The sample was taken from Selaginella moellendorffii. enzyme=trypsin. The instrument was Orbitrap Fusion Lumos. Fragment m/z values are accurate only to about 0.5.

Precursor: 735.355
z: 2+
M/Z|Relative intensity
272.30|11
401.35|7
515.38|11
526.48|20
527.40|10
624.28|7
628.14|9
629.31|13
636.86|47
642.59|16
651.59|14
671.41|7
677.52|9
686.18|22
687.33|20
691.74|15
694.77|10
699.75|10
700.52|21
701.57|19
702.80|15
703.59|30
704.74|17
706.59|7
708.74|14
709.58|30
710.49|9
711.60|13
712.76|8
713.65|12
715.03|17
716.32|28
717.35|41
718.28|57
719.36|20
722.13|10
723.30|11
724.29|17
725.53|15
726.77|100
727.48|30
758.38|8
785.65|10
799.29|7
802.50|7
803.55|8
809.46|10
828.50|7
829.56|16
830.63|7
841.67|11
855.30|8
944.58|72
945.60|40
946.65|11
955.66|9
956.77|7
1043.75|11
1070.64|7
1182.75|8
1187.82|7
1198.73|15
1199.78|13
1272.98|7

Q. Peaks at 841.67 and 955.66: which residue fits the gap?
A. The gap comes to 113.99. The residue that fits is asparagine (N), residue mass 114.04.

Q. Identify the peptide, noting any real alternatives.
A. {"VVNNVDEANNEPR": "99%"}

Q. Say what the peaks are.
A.
272.30,y2+
401.35,y3+
515.38,y4+
629.31,y5+
700.52,y6+
829.56,y7+
944.58,y8+
1043.75,y9+
686.18,y12++
526.48,b5+
841.67,b8+
955.66,b9+
1198.73,b11+
726.77,parent-H2O++
830.63,y7+ iso1
945.60,y8+ iso1
1199.78,b11+ iso1

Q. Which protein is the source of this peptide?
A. Uncharacterized protein (SELMODRAFT_98463, D8RPG5), residues 1142 to 1154; number of other genes with the same peptide: 1.